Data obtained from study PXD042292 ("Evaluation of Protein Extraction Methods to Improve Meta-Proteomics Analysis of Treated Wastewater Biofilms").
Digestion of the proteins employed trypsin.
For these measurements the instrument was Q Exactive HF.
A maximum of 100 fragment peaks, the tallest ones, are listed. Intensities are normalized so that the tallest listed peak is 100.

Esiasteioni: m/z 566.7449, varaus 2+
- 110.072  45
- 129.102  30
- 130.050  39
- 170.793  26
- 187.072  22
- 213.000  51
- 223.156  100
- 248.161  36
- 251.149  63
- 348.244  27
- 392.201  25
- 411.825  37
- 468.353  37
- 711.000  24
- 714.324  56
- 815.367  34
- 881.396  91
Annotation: 248.161 is y2 +TK, 714.324 is y6, 815.367 is y7 +T, 187.072 is b2 +EG, 129.102 is y1-H2O
Hits:
#1 EGMTSDTYTK | strong
Modified residues: none; Molecular formula: C46H73N11O20S; Explained intensity: 24%; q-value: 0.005; Protein match: Scaffold protein Nfu/NifU N-terminal domain-containing protein (SAV1430, A0A0H3JRL4); Position in protein: 24-33; Measured neutral mass: 1131.475 Da; Order not fixed by the main ion series: E1-G2, S5-Y8, T9-K10